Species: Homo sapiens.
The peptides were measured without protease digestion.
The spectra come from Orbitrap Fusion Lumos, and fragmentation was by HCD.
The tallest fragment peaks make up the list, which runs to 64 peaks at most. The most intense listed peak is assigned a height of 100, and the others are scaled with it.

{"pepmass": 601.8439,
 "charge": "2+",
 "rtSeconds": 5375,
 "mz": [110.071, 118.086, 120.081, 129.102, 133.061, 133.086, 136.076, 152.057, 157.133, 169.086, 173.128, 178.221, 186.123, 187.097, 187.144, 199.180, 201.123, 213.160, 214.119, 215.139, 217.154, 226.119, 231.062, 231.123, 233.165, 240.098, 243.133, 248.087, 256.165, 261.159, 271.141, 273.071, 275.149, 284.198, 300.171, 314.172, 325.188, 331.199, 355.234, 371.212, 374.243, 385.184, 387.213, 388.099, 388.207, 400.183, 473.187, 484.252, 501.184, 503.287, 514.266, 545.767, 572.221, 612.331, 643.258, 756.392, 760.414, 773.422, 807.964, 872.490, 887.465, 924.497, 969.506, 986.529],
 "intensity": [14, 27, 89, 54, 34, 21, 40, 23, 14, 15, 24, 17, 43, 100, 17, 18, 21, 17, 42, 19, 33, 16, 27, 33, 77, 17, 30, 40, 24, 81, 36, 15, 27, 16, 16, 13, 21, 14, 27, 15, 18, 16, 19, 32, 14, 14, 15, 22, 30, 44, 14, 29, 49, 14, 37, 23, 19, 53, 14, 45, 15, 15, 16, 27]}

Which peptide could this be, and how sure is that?
FLIEVNGVNVV
Match probability: 99%
Could also be: nothing close

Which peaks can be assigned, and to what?
mz,ion
118.086,y1
217.154,y2
331.199,y3
261.159,b2
374.243,b3
503.287,b4
773.422,b7
872.490,b8
986.529,b9
314.172,y3-NH3
756.392,b7-NH3
969.506,b9-NH3
233.165,a2
271.141,internal VNG
385.184,internal NGVN
400.183,internal EVNG
120.081,Imm-F

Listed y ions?
y1, y2 and y3.

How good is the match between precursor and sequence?
The computed m/z is 601.8426; the error is therefore +2.1 ppm.

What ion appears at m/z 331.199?
m/z: 331.199 | Ion: y3 | Description: the last 3 residues (NVV), charge 1+